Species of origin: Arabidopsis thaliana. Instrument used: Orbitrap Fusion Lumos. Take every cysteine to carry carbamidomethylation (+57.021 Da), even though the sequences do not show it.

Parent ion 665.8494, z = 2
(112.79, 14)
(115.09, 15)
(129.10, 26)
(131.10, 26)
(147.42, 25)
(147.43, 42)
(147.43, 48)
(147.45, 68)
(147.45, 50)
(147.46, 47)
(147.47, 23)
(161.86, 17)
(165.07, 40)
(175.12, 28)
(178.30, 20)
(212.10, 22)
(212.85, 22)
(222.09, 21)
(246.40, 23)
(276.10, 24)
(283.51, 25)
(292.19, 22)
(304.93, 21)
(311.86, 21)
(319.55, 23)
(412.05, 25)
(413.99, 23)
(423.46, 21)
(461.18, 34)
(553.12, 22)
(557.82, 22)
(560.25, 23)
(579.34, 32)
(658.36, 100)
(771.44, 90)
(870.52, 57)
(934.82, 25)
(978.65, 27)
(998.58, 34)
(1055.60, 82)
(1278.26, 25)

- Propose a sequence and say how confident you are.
  M[+15.9949]QGQVIGQQAVR (confidence 99%)

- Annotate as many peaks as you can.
  175.12 y1, 212.10 b2-CH4SO, 276.10 b2, 461.18 b4, 560.25 b5, 658.36 y6, 771.44 y7, 870.52 y8, 998.58 y9, 1055.60 y10

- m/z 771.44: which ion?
  mz=771.44; ion=y7; description=the last 7 residues (IGQQAVR), charge 1+

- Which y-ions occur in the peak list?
  y1, y6, y7, y8, y9 and y10.

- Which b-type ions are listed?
  b2, b4 and b5.

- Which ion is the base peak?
  The ion at m/z 658.36 is y6, corresponding to the last 6 residues (GQQAVR), charge 1+.